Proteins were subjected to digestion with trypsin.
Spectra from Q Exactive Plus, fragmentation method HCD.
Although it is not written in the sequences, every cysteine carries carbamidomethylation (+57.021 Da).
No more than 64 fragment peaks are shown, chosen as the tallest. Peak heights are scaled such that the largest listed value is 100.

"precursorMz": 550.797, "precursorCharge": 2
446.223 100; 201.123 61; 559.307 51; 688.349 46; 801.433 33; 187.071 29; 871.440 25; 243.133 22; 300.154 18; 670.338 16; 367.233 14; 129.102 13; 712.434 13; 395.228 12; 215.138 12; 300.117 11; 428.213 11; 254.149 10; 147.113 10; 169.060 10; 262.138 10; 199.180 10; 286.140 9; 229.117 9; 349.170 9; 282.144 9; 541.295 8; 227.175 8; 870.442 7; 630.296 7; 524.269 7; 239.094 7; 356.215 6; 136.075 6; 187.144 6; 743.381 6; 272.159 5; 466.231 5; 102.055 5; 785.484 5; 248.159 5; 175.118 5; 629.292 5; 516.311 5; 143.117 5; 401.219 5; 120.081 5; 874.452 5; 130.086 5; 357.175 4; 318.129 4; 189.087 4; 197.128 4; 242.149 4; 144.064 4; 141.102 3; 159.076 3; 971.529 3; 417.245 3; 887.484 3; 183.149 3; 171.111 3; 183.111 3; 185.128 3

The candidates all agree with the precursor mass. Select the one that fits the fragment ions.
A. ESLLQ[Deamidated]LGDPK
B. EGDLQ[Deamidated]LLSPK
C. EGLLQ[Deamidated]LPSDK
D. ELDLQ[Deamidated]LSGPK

Answer: C
For the b and y ions, the match counts are 2 for A, 3 for B, 11 for C and 3 for D.

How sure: 99%
Interpreted peaks:
y1 147.113
y2 262.138
y3 349.170
y4 446.223
y5 559.307
y6 688.349
y7 801.433
y7^2+ 401.219
y9 971.529
b2 187.071
b3 300.154
y1-H2O 129.102
y1-NH3 130.086
y4-H2O 428.213
y5-H2O 541.295
y6-H2O 670.338
b2-H2O 169.060
b3-H2O 282.144
b4-H2O 395.228
b5-H2O 524.269
a1 102.055
a2 159.076
a3 272.159
internal-GL-CO 143.117
internal-GL 171.111
internal-LL-CO 199.180
internal-LQ[Deamidated]-CO 215.138
internal-LL 227.175
internal-LQ[Deamidated] 243.133
internal-PSD 300.117
internal-LLQ[Deamidated] 356.215